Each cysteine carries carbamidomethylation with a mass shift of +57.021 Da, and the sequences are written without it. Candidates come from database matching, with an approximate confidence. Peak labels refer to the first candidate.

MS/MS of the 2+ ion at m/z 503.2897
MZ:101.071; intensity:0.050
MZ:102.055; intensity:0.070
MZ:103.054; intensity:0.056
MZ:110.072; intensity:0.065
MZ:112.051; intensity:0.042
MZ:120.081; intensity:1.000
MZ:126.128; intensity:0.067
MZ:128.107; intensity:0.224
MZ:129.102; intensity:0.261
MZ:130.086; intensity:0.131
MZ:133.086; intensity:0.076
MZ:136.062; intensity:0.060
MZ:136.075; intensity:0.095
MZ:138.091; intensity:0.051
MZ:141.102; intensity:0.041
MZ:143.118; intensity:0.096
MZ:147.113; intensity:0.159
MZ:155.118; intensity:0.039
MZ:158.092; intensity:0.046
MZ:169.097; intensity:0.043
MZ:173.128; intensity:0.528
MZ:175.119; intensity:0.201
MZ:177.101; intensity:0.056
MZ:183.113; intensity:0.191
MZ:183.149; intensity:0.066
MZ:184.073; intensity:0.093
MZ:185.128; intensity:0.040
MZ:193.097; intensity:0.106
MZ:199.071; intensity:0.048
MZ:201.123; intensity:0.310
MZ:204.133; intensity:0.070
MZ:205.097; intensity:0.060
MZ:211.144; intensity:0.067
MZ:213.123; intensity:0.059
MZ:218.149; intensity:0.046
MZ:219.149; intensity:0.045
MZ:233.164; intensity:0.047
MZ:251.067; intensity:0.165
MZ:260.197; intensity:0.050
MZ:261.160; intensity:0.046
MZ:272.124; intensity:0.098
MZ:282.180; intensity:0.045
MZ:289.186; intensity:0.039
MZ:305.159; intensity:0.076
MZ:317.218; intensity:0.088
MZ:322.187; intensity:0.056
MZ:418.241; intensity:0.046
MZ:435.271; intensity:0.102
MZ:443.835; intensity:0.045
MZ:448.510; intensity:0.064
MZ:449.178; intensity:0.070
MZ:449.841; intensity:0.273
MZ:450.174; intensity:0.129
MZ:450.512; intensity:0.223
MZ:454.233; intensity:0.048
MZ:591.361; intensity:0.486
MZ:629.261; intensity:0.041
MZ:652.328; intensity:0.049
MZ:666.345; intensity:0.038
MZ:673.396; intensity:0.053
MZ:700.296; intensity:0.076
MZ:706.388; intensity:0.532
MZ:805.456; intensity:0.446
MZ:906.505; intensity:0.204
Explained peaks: y1 175.119 | y2 322.187 | y3 435.271 | y5 591.361 | y6 706.388 | y7 805.456 | y8 906.505 | b2 201.123 | y1-NH3 158.092 | y2-NH3 305.159 | y3-NH3 418.241 | b2-H2O 183.113 | b3-H2O 282.180 | b5-H2O 454.233 | a2 173.128 | internal IF-CO 233.164 | internal IF 261.160 | internal VDG 272.124 | imm F 120.081
Proposed peptides:
1) VTVDGVIFR, probability 99%
Modifications: none
Molecular formula: C46H76N12O13
Monoisotopic mass: 1004.5655 Da
Error: -0.6 ppm
Neutral mass: 1004.565 Da
Order not fixed by the main ion series: G5-V6

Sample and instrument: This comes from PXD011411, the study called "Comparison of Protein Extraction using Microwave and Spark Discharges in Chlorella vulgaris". The biological source of the sample is Chlorella vulgaris. Sample details: material: whole cells; treatment: spark discharge; extract: pellet; time: directly processed. Digest: trypsin. The measurements used Q Exactive as the mass spectrometer and HCD for fragmentation.